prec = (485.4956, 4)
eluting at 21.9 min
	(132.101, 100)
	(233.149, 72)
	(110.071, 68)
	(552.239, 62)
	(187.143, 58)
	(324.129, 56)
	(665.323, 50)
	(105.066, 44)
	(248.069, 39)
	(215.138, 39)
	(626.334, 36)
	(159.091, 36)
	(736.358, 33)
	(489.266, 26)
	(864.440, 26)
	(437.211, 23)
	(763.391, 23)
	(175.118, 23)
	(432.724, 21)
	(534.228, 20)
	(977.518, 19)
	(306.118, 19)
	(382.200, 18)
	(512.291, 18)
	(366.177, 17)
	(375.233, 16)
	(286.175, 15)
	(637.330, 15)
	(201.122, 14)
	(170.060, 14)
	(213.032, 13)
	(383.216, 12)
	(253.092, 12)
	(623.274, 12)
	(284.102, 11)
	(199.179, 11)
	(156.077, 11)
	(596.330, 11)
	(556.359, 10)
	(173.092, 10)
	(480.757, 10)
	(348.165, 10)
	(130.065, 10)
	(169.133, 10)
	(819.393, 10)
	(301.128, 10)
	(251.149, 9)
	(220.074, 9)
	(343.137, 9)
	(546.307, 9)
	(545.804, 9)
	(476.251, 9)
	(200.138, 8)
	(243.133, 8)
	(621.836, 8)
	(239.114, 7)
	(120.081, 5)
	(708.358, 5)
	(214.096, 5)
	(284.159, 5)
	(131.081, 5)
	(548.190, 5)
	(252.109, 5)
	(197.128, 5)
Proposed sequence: SC[+57.0215]WNLSTILTHNHSLR
Probability correct: 99%
Runners-up: nothing close
PTMs: carbamidomethylation on C2
Molecular formula: C83H131N27O25S
Calculated monoisotopic mass: 1937.9530 Da
Precursor error: +0.1 ppm
Cleavages seen: 11 of 15
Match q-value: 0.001
From protein: NACHT, LRR and PYD domains-containing protein 3 (Nlrp3, Q8R4B8)
Position in protein: 954-969
Species: Mus musculus
Measured neutral mass: 1937.953 Da
Peptide ends: one end was not made by the enzyme
Order not shown by the fragments: S1-C2, W3-N4, L5-S6, S14-L15
Matched peaks: 110.07 (imm(H)) | 159.09 (imm(W)) | 175.12 (y1) | 220.07 (a2) | 248.07 (b2) | 375.23 (y3) | 382.20 (y6²⁺) | 432.72 (y7²⁺) | 480.76 (y8-NH3²⁺) | 489.27 (y8²⁺) | 512.29 (y4) | 545.80 (y9²⁺) | 546.31 (y9²⁺+i) | 548.19 (b4) | 596.33 (y10²⁺) | 626.33 (y5) | 763.39 (y6) | 864.44 (y7) | 977.52 (y8)

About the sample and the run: Origin (species): Mus musculus. enzyme=trypsin. Spectra from Q Exactive HF, fragmentation method HCD.